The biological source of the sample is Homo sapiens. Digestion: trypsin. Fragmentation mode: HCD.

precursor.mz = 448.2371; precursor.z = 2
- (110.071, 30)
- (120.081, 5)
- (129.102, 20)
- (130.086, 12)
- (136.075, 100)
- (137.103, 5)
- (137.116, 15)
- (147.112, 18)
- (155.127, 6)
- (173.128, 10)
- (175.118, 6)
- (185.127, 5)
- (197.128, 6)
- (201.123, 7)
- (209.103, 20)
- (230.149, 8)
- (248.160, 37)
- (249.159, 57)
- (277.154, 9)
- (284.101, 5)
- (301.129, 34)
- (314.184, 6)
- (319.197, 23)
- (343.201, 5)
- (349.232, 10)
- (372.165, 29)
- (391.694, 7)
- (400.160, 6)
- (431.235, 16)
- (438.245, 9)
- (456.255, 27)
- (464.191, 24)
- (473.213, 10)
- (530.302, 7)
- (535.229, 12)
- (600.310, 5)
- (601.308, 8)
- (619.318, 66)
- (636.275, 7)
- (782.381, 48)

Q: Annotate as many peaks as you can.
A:
- y1 +K, 147.11
- y2 +T, 248.16
- y3 +A, 319.20
- y4 +H, 456.26
- y5 +Y, 619.32
- y6 +Y, 782.38
- y6 2+, 391.69
- b2 +LY, 277.15
- y1-H2O, 129.10
- y1-NH3, 130.09
- y2-H2O, 230.15
- y4-H2O, 438.25
- y5-H2O, 601.31
- a2, 249.16
- internal HA, 209.10
- internal YH, 301.13
- internal YHA, 372.17
- internal YYH, 464.19
- internal YHAT, 473.21
- internal YYHA, 535.23
- Imm-H, 110.07
- Imm-Y, 136.08

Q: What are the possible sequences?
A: LYYHATK, 99%

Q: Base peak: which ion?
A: m/z 136.075, ion Imm-Y, the immonium ion of tyrosine.

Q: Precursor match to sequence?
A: The mass error is -0.3 ppm, as the calculated m/z is 448.2373.